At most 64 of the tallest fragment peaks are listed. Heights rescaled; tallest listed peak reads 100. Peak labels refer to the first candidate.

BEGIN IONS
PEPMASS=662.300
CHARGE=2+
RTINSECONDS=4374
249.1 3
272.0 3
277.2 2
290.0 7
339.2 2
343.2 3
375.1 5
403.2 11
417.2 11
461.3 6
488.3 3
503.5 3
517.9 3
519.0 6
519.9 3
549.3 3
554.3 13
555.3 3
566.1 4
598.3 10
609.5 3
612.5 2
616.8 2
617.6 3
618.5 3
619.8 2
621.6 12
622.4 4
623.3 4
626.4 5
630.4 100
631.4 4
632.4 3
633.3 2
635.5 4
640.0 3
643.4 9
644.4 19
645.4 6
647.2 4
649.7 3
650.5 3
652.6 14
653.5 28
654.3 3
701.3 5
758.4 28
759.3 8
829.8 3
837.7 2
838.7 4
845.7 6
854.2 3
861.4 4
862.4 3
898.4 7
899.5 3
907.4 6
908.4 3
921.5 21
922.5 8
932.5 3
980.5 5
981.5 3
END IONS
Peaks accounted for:
b2-H2O 272.0
b2 290.0
y3-NH3 343.2
a3 375.1
b3 403.2
y4 417.2
b4-NH3 549.3
y5 554.3
y5 iso1 555.3
b5 623.3
p-H2O^2 653.5
y6 701.3
y7 758.4
y7 iso1 759.3
b7 907.4
b7 iso1 908.4
y8 921.5
y8 iso1 922.5
Possible sequences:
#1 [+27.9949]-M[+15.9949]NLYGFHGGQR	0.80
#2 another sequence or form	0.20

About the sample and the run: Organism: Homo sapiens. Experimental condition: material: carotid atherosclerotic plaque tissue; clinical group: carotid atherosclerosis; method: SDS-PAGE in-gel tryptic digest, label-free LC-MS/MS; fraction: gel band 1. Protease used: trypsin. The fragmentation method was CID. MS2 resolution: low (0.5 m/z tolerance).